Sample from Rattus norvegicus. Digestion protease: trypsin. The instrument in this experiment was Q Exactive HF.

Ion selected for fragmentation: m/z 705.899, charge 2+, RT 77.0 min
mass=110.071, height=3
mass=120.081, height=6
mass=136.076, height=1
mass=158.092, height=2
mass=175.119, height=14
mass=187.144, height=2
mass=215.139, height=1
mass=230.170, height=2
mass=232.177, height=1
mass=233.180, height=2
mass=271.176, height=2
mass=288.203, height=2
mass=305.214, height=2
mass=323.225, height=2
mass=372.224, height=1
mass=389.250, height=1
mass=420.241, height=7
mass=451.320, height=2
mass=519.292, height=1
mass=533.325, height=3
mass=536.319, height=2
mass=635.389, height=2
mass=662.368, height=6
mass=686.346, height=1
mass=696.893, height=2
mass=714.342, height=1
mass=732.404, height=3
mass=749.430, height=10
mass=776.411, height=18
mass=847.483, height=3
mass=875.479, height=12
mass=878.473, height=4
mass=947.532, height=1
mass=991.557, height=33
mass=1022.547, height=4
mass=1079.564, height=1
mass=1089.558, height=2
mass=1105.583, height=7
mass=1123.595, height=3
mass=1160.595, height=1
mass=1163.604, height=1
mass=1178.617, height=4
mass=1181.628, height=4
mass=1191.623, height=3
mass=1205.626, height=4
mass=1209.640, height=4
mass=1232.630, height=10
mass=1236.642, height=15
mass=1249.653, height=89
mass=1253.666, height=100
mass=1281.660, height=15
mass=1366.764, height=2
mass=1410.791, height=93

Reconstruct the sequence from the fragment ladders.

The precursor at m/z 705.899, charge 2+, has a neutral mass of 1409.783 Da.

Series: y; read from: C-terminus; start: water plus a proton (19.018):
y1 175.119: +156.101 = R
y2 288.203: +113.084 = L/I
y3 389.250: +101.047 = T
y4 536.319: +147.069 = F
y5 635.389: +99.070 = V
y6 749.430: +114.041 = N
y7 878.473: +129.043 = E
y8 991.557: +113.084 = L/I
From the last y ion up to MH+: 419.23 = D with the terminal +304.21

For the b series, read from the N-terminus and start from a proton (1.007):
b1 420.241: +419.234 = D with the terminal +304.21
b2 533.325: +113.084 = L/I
b3 662.368: +129.043 = E
b4 776.411: +114.043 = N
b5 875.479: +99.068 = V
b6 1022.547: +147.068 = F
b7 1123.595: +101.048 = T
Delta mass, final b ion to full peptide (MH+ minus water): 269.19 = possibly L/I + R

Matched peptide: (+304.21)-DIENVFTIR. Calculated mass: 1409.784 Da. The mass differences alone cannot distinguish L from I.

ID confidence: 99%
Identified fragments: 1410.791 p; 991.557 y8; 776.411 b4; 175.119 y1; 875.479 b5; 749.430 y6; 420.241 b1; 1105.583 b7-H2O; 120.081 imm F; 662.368 b3; 1022.547 b6; 878.473 y7; 847.483 a5; 1123.595 b7; 732.404 y6-NH3; 533.325 b2; 536.319 y4; 271.176 y2-NH3; 288.203 y2; 696.893 p-H2O^2+; 635.389 y5; 305.214 cleaved tag; 158.092 y1-NH3; 389.250 y3; 372.224 y3-NH3; 519.292 y4-NH3